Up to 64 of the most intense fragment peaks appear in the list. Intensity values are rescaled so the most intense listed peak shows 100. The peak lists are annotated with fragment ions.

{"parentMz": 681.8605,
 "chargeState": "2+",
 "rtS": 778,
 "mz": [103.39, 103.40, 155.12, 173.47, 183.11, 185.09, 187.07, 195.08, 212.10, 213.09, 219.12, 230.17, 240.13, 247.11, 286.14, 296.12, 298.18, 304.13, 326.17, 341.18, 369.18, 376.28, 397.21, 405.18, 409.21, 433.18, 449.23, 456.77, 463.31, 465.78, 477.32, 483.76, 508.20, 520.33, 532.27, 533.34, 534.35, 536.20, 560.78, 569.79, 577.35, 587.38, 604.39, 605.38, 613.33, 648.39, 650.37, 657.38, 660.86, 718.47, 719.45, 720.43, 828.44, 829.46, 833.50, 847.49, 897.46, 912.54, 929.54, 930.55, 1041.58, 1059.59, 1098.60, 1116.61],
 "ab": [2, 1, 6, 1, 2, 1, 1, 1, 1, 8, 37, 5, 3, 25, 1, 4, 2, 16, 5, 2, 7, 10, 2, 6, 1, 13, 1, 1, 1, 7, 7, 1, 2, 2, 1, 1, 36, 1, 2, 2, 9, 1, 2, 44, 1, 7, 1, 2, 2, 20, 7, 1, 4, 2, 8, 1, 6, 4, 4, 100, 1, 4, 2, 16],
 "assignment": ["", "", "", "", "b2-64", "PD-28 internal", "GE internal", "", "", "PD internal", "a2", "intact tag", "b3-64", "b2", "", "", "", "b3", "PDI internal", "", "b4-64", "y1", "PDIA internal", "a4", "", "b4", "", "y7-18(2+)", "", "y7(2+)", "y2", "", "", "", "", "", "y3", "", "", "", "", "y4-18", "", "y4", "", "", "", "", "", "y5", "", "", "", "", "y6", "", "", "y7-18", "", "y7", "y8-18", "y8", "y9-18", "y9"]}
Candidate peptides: {"M(+15.99)VGEPDIAGTK(+229.16)": 0.99}
PTMs: oxidation on M1 and a TMT 6/10/11-plex tag on K11 | Error: +0.1 ppm | Protein: Vegetative cell wall protein gp1 (GP1, Q9FPQ6) | Measured neutral mass: 1361.706 Da | Order not fixed by the main ion series: M1-V2

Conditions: Source organism: Chlamydomonas reinhardtii. Sample details: material: extracellular vesicles from culture medium. The peptides come from proteins digested with trypsin. Acquired on Orbitrap Fusion with HCD.